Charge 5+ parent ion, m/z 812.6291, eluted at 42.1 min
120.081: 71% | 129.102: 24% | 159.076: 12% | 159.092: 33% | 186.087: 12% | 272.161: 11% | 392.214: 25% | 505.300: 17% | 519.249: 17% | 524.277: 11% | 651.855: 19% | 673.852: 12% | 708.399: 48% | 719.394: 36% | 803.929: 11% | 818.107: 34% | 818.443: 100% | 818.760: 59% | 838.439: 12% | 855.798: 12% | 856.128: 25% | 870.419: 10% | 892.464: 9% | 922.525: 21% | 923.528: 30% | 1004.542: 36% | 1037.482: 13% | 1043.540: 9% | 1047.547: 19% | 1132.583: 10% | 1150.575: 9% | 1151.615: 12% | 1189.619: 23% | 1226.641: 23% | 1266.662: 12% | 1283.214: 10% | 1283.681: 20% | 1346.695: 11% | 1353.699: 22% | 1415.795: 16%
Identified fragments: immonium F = 120.081, b12++ = 708.399, y9+ = 1004.542, y7+ = 719.394, b23+++ = 818.107, y3-H2O++ = 159.092, y4+ = 392.214, b24+++ isotope = 856.128, y1-H2O+ = 129.102, b23++ = 1226.641, y11+ = 1189.619, b11++ = 651.855, y5+ = 505.300, b12+ = 1415.795, internal-AS = 159.076, b24+++ = 855.798, internal-GQ = 186.087, internal-IGT = 272.161, y10+ = 1132.583
Candidate: LLKEFRVEASELPAEGAKDPGVDLFSAGQWVDVIGTSK (0.90)
Calculated mass: 4058.1001 Da; Precursor error: +2.2 ppm; Bond coverage: 10 of 37; Protein match: Large ribosomal subunit protein uL3 (rplC, B2UMU0); Position in protein: 80-117; Order not shown by the fragments: L1-E11, P13-D23, F25-A27, W30-V31, D32-V33, G35-K38

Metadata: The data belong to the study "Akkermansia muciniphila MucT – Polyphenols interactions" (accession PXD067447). The sample was taken from Akkermansia muciniphila ATCC BAA-835. Digest: trypsin. Precursors were fragmented using HCD; instrument: Orbitrap Exploris 480.